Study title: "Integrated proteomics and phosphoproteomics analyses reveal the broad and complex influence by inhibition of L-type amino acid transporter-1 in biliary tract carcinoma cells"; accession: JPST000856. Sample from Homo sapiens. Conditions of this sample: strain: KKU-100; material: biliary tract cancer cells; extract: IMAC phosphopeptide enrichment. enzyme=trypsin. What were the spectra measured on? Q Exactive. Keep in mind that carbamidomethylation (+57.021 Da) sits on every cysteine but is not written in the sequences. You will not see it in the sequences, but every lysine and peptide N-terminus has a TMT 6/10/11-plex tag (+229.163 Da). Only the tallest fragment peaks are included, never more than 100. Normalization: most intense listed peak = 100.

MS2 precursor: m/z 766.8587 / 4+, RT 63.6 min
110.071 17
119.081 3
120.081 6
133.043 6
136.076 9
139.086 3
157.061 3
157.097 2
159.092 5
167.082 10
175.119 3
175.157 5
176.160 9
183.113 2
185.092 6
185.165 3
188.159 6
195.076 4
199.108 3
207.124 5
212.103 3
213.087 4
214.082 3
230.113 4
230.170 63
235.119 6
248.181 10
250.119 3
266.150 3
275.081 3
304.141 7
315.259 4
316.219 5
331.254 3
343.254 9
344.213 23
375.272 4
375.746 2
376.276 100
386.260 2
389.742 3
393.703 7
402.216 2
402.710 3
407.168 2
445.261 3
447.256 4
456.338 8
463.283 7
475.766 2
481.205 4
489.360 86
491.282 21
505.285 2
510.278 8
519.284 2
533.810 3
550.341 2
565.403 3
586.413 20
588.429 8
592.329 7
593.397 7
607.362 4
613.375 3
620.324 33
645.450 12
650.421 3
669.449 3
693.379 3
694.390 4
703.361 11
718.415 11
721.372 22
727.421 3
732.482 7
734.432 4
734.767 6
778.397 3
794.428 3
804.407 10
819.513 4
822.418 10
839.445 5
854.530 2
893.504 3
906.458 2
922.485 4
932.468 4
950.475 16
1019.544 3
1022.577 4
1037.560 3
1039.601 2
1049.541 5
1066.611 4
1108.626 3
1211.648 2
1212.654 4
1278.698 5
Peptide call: NFETTQVCNES(ph)PHGDGYSSGVIK (confident, 99%)
Modifications: phosphorylation on S11; Bonds covered: 15 of 22; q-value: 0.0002; Protein: Uncharacterized protein KIAA0232 (KIAA0232, Q92628); Taxon: Homo sapiens; Measured neutral mass: 3063.406 Da; Order not fixed by the main ion series: C8-H13, G14-D15, G16-Y17
Fragment assignments: y1 +K (376.28) | y2 +I (489.36) | y3 +V (588.43) | y4 +G (645.45) | y5 +S (732.48) | y6 +S (819.51) | y8 +GY (1039.60) | y10 +GD (1211.65) | b1 +N (344.21) | b2 +F (491.28) | b3 +E (620.32) | b4 +T (721.37) | b5 +T (822.42) | b6 +Q (950.48) | b7 +V (1049.54) | y8-17 (1022.58) | b4-18 (703.36) | b5-18 (804.41) | b6-18 (932.47) | a1 (316.22) | a2 (463.28) | a3 (592.33) | a4 (693.38) | a5 (794.43) | a6 (922.49) | int. GV (157.10) | int. PH-28 (207.12) | int. TQ-18 (212.10) | int. TQ (230.11) | int. PH (235.12) | int. CN (275.08) | int. PHGD (407.17) | immonium H (110.07) | immonium F (120.08) | immonium C(cam) (133.04) | immonium Y (136.08) | whole tag (230.17)